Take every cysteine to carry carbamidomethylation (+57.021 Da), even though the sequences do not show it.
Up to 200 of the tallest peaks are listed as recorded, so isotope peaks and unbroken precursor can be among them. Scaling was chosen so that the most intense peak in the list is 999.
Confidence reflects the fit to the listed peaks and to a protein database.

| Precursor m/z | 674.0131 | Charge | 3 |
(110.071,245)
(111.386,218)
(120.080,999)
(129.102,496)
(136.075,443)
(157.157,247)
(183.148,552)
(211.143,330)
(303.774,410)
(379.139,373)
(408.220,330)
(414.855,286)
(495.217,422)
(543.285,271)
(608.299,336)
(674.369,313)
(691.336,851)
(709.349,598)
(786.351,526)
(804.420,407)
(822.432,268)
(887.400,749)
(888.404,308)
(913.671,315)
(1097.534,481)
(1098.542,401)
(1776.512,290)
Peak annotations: 408.220 y3+ +FNK | 786.351 y6+ +CFA | 887.400 y7+ +T | 1097.534 y9+ +PI | 495.217 b4+ | 608.299 b5+ +L | 709.349 b6+ +T | 822.432 b7+ +I | 129.102 y1-H2O+ | 691.336 b6-H2O+ | 804.420 b7-H2O+ | 183.148 internal-PI-CO | 211.143 internal-PI | 379.139 internal-CFA | 110.071 immonium H | 120.080 immonium F | 888.404 y7+ isotope | 1098.542 y9+ isotope
Top hit: EVHELTITPITCFAFNK
Estimated probability: 0.99
Monoisotopic mass: 2019.0135 Da; Error: +1.9 ppm; Share of listed intensity explained: 76%; Backbone bonds with an ion: 8 of 16; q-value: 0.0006; From protein: Actin-related protein 2/3 complex subunit (LOC116291185, A0A6P8HNC4); Measured neutral mass: 2019.017 Da; Order taken from the database: E1-E4, P9-I10, C12-A14, F15-K17

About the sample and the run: The sample is from Actinia fragacea. Experimental condition: extract: SDT buffer protein extract, trypsin digest. Proteolysis was carried out with trypsin. The mass spectrometer used for acquisition was Q Exactive HF.